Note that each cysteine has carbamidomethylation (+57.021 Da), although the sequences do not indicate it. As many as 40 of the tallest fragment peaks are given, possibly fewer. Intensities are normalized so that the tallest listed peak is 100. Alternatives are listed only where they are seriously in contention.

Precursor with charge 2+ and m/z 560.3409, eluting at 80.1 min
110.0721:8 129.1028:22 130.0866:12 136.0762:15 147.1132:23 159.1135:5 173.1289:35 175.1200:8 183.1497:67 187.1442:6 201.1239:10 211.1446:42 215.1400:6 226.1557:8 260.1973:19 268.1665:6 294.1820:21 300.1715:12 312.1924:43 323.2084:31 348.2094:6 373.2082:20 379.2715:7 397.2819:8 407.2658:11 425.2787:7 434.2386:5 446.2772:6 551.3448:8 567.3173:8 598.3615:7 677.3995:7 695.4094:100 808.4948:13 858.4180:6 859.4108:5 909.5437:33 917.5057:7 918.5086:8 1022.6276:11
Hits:
#1 PLTLPPKPEK | 99%
Mods: none
Mass error: -2.4 ppm
Intensity explained: 74%
Cleavages seen: 7 of 9
Source protein: 182 kDa tankyrase-1-binding protein (TNKS1BP1, Q9C0C2)
Observed mass: 1118.667 Da
Assignments:
695.4094 → y6
183.1497 → a2
312.1924 → b3
211.1446 → b2
909.5437 → y8
323.2084 → internal PPK
147.1132 → y1
129.1028 → y1-H2O
294.1820 → b3-H2O
373.2082 → y3
808.4948 → y7
130.0866 → y1-NH3
1022.6276 → y9
407.2658 → b4-H2O
226.1557 → internal PK
397.2819 → a4
425.2787 → b4
598.3615 → y5
677.3995 → y6-H2O
348.2094 → y6++
215.1400 → internal LT
187.1442 → internal LT-CO

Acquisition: The sample originates from Homo sapiens. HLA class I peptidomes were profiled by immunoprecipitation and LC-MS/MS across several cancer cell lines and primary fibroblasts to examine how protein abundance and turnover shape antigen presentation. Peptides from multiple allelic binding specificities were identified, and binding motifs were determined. Experimental condition: material: cells; extract: HLA class I bound peptides (immunoprecipitation); fraction: SCX fraction 2. Dissociation method: HCD.